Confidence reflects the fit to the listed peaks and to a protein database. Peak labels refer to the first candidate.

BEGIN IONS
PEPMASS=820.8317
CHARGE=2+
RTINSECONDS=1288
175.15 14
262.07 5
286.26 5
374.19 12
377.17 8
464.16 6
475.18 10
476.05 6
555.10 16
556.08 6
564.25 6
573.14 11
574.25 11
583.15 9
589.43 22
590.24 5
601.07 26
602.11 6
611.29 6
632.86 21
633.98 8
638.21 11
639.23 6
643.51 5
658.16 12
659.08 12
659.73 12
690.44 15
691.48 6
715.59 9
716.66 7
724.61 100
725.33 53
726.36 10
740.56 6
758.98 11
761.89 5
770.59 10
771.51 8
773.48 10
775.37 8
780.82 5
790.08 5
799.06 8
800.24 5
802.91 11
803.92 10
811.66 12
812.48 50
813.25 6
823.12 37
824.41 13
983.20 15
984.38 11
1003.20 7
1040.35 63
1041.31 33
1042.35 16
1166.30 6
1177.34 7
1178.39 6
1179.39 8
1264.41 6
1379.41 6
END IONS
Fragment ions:
y1 175.15
y3 374.19
y4 475.18
y5 638.21
y7 823.12
y8 983.20
y9 1040.35
y10 1177.34
y10^2 589.43
y11 1264.41
y11^2 632.86
y12 1379.41
y12^2 690.44
y13^2 770.59
b2 262.07
b3 377.17
b4 464.16
b5 601.07
b6 658.16
b9 1003.20
b10 1166.30
b5-H2O 583.15
a5 573.14
a7 790.08
precursor-H2O^2 811.66
b5 13C 602.11
y5 13C 639.23
y8 13C 984.38
y9 13C 1041.31
y10 13C 1178.39
Sequences that fit:
#1 TC(cam)DSHGC(cam)GQYTAQR (confidence 99%)
Molecular formula: C63H97N23O25S2 | Calculated monoisotopic mass: 1639.6467 Da | Mass error: +1.3 ppm | Matched intensity: 47% | Cleavages seen: 11 of 13 | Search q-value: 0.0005 | Order taken from the database: G8-Q9, A12-Q13

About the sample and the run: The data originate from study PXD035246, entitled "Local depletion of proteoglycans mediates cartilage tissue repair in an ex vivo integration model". Taxon: Sus scrofa domesticus. Conditions of this sample: material: articular cartilage explant; medium: SILAC DMEM with 10% dialyzed FBS, heavy arginine and lysine. enzyme=trypsin. The spectra come from Orbitrap Fusion Lumos, and fragmentation was by HCD. Fragment tolerance: 0.5 m/z.